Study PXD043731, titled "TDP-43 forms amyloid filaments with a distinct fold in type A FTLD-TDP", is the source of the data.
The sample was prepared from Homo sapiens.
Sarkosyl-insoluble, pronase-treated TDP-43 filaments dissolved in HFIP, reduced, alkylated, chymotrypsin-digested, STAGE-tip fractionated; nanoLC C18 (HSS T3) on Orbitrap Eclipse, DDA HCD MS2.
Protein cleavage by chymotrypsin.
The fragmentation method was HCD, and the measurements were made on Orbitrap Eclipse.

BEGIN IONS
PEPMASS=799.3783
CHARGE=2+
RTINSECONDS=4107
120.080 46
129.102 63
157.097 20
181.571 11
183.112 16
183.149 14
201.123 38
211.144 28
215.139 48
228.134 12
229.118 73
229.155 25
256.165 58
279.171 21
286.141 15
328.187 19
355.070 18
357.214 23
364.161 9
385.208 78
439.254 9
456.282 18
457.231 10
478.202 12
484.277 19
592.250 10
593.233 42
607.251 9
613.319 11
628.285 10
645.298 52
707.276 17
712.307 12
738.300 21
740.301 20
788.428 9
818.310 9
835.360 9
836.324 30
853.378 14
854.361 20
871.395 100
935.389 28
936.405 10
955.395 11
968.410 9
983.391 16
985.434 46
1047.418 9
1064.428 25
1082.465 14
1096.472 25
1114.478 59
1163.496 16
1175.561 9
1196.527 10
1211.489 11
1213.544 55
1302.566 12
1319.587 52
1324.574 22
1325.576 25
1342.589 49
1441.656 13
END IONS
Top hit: GVVEVENPEHNDFL [firm, 99%]
Mods: none
Calculated mass: 1596.7420 Da
Error: +0.0 ppm
Explained intensity: 70%
Bond coverage: 8 of 13
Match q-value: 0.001
Precursor neutral mass: 1596.742 Da
Stretches of unproven order: G1-V2, P8-E9, H10-D12, F13-L14
Peak annotations:
279.17  y2
645.30  y5
871.40  y7
985.43  y8
1114.48  y9
1213.54  y10
1342.59  y11
1441.66  y12
157.10  b2
256.17  b3
385.21  b4
484.28  b5
613.32  b6
1319.59  b12
853.38  y7-18
854.36  y7-17
968.41  y8-17
1096.47  y9-18
1196.53  y10-17
1324.57  y11-18
1302.57  b12-17
129.10  a2
357.21  a4
456.28  a5
201.12  int. VE-28
229.12  int. VE
328.19  int. VVE
364.16  int. PEH
457.23  int. VEVE
478.20  int. NPEH
593.23  int. PEHND
740.30  int. PEHNDF
120.08  Imm-F
1325.58  y11-18 M+1